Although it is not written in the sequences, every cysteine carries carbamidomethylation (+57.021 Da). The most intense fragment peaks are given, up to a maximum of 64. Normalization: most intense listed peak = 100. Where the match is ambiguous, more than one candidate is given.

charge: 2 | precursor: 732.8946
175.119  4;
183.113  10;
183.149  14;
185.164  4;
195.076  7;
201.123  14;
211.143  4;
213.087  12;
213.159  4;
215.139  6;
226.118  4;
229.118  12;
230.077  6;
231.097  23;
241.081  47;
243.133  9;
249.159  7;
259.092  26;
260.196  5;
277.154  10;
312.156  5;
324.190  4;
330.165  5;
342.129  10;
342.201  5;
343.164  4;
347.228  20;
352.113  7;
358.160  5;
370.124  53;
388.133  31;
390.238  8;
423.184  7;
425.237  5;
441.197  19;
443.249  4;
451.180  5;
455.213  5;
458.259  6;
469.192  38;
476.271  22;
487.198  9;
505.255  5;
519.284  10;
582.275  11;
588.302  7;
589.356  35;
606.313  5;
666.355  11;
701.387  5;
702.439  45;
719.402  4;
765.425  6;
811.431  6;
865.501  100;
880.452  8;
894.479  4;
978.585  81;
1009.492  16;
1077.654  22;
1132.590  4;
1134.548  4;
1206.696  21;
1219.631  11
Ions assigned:
y2 260.20
y3 347.23
y4 476.27
y5 589.36
y6 702.44
y7 865.50
y8 978.59
y9 1077.65
y10 1206.70
b2 259.09
b3 388.13
b4 487.20
y4-H2O 458.26
b2-H2O 241.08
b3-H2O 370.12
b4-H2O 469.19
b5-H2O 582.28
a2 231.10
internal-SL-H2O 183.11
internal-VL-CO 185.16
internal-SL 201.12
internal-VL 213.16
internal-IE-CO 215.14
internal-EV 229.12
internal-IE 243.13
internal-LY-CO 249.16
internal-LY 277.15
internal-IES-H2O 312.16
internal-EVL-H2O 324.19
internal-IES 330.17
internal-EVL 342.20
internal-EEV 358.16
internal-LYI 390.24
internal-IIES 443.25
internal-YIIE 519.28
Call: EEEVLYIIESLK (prob. 99%)
Modifications: none
Formula: C67H109N13O23
Calculated mass: 1463.7759 Da
Share of listed intensity explained: 77%
Bonds covered: 9 of 11
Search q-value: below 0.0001
From protein: Transcriptional regulator (DegT/DnrJ/Eryc1 family) (degT, O67617)
Position in protein: 332-343
Protein's organism: Aquifex aeolicus
Precursor neutral mass: 1463.775 Da

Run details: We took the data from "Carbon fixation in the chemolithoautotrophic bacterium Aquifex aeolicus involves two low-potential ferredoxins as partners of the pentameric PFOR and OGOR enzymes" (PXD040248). Derived from Aquifex aeolicus. Sample details: strain: VF5; material: cells; medium: SME mineral medium with thiosulfate under H2/CO2; time: late exponential phase; extract: total protein extract (5% SDS), S-Trap digestion. Protease: trypsin. Acquisition details: instrument Q Exactive, fragmentation HCD.